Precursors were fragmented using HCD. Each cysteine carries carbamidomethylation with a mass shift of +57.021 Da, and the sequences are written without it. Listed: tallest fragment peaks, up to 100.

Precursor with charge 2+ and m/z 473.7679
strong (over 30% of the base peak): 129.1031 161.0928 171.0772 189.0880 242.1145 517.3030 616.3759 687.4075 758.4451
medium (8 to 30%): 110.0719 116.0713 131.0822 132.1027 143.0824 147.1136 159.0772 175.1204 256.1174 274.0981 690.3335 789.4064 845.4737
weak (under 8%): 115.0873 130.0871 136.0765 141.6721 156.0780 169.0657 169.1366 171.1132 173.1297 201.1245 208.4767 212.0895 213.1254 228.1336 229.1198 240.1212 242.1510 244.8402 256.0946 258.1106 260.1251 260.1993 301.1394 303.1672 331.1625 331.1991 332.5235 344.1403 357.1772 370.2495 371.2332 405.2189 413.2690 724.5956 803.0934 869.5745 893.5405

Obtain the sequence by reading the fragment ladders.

Neutral mass 945.521 Da (precursor m/z 473.7679, 2+).

y ladder, starting at 19.018 for water plus a proton, read from the C-terminus:
y1 147.1136: +128.0958 = K
y2 260.1993: +113.0857 = L/I
y4 517.3030: +257.1037 = a gap that could be A + W, or E + Q
y5 616.3759: +99.0729 = V
y6 687.4075: +71.0316 = A
y7 758.4451: +71.0376 = A
y8 845.4737: +87.0286 = S
End of the y ladder to MH+: 101.05 = T

From a start of one proton (1.007), the b ions read from the N-terminal end:
b2 189.0880: +188.0807 = a gap that could be G + M, or S + T
b3 260.1251: +71.0371 = A
b4 331.1625: +71.0374 = A

These steps get as far as TSAAV<gap 257.1037>LK, leaving the gaps open. I and L are not distinguished.

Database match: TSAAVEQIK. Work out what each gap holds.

The gap of 257.1037 is EQ, calculated 257.101.
Total: 945.513 Da calculated, 945.521 Da from the precursor.

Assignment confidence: confident
What each peak is: 115.0873 int(AA-28) | 129.1031 y1-18 | 130.0871 y1-17 | 131.0822 int(SA-28) | 143.0824 int(AA) | 147.1136 y1 | 159.0772 int(SA) | 161.0928 a2 | 171.0772 b2-18 | 171.1132 int(AV) | 189.0880 b2 | 201.1245 int(VE-28) | 229.1198 int(VE) | 242.1145 b3-18 | 242.1510 int(QI) | 258.1106 int(EQ) | 260.1251 b3 | 260.1993 y2 | 303.1672 a4 | 331.1625 b4 | 357.1772 int(VEQ) | 370.2495 y3-18 | 371.2332 y3-17 | 517.3030 y4 | 616.3759 y5 | 687.4075 y6 | 758.4451 y7 | 845.4737 y8